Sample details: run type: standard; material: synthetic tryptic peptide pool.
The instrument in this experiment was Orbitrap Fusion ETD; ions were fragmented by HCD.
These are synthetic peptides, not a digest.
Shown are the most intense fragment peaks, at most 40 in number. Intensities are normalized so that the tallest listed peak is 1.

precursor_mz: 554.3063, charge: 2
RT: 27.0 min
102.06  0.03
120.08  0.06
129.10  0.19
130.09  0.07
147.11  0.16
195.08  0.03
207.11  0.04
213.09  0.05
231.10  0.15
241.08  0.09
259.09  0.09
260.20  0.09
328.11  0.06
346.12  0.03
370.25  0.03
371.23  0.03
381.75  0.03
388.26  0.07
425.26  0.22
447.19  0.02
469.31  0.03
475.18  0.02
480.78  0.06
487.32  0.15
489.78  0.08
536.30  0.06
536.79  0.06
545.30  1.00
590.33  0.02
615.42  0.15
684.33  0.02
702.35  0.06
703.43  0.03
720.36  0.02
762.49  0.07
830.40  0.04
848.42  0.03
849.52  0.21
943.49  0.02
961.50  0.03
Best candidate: EESFKVQLK (0.99)
PTMs: none
Theoretical neutral mass: 1106.5972 Da
Precursor mass error: +0.8 ppm
Cleavages seen: 8 of 8
Residues the ladder does not order: none
Ions assigned:
102.06 → a1
120.08 → imm(F)
129.10 → y1-H2O
130.09 → y1-NH3
147.11 → y1
231.10 → a2
241.08 → b2-H2O
259.09 → b2
260.20 → y2
328.11 → b3-H2O
346.12 → b3
370.25 → y3-H2O
371.23 → y3-NH3
381.75 → y6^2
388.26 → y3
425.26 → y7^2
469.31 → y4-H2O
475.18 → b4-H2O
480.78 → y8-H2O^2
487.32 → y4
489.78 → y8^2
545.30 → p-H2O^2
615.42 → y5
702.35 → b6-H2O
720.36 → b6
762.49 → y6
830.40 → b7-H2O
848.42 → b7
849.52 → y7
943.49 → b8-H2O
961.50 → b8